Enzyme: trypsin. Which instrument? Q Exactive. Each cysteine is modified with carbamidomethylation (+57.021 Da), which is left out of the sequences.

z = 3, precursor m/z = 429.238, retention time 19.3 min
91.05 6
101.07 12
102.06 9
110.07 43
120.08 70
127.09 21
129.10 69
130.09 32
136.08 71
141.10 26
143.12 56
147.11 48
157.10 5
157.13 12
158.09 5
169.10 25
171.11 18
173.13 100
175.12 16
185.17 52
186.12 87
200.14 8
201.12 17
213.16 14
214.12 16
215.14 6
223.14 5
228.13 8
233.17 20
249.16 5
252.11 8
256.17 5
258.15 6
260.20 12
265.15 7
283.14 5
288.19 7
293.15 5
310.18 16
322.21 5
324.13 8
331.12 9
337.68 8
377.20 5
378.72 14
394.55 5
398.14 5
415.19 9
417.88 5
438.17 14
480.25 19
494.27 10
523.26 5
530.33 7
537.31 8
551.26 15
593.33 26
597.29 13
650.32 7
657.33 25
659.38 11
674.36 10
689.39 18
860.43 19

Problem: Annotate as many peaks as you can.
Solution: 147.11 is y1 +K | 310.18 is y2 +Y | 537.31 is y4 +NI | 674.36 is y5 +H | 337.68 is y5²⁺ | 860.43 is y7 +GE | 480.25 is y8²⁺ +V | 214.12 is b2 +NV | 129.10 is y1-H2O | 130.09 is y1-NH3 | 293.15 is y2-NH3 | 186.12 is a2 | 324.13 is int GEH | 438.17 is int GEHN | 102.06 is immonium E | 110.07 is immonium H | 136.08 is immonium Y

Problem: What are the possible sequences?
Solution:
* NVLVGEHNIYK (0.99)

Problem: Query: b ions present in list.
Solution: b2.

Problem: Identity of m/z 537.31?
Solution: The ion y4 gives the peak at m/z 537.31; it corresponds to the last 4 residues (NIYK), charge 1+.

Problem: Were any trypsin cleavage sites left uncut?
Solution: Missed sites: 0.